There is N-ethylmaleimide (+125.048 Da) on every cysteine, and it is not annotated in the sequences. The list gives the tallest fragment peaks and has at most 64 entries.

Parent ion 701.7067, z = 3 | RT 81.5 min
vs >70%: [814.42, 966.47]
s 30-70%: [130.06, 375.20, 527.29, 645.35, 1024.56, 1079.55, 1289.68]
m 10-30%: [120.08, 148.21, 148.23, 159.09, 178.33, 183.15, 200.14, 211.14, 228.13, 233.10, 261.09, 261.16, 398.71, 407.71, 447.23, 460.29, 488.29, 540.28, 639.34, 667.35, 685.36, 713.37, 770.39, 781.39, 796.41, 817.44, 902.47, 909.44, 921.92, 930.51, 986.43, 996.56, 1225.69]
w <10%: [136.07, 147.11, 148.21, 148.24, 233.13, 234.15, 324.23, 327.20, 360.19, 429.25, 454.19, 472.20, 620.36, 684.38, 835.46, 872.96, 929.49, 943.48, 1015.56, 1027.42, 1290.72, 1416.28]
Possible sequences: {"RELQWTPILGQWM(+15.99)TLSK": "99%"}
Chemical formula: C96H151N25O26S
Calculated mass: 2102.0983 Da
Precursor error: -0.0 ppm
Matched intensity: 56%
Bonds covered: 9 of 16
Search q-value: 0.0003
Peaks accounted for:
ion	m/z
y1	147.11
y2	234.15
y6	781.39
y7	909.44
y8	966.47
y9	1079.55
y9++	540.28
y11	1289.68
y11++	645.35
b4	527.29
b5	713.37
b6	814.42
b6++	407.71
b8	1024.56
y8-CH4SO	902.47
y9-CH4SO	1015.56
y11-CH4SO	1225.69
b6-H2O	796.41
b6-H2O++	398.71
b7-H2O++	447.23
a8	996.56
internal-PI-CO	183.15
internal-PI	211.14
internal-PIL	324.23
imm W	159.09

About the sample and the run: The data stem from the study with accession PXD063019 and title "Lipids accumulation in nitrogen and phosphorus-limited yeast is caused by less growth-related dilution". Species listed for the study: Yarrowia lipolytica and Rhodotorula toruloides. Sample details: strain: IFO0880; material: cells; method: label-free data-dependent acquisition, Orbitrap Fusion Lumos. Proteins were cut into peptides with trypsin. Fragmentation type: HCD.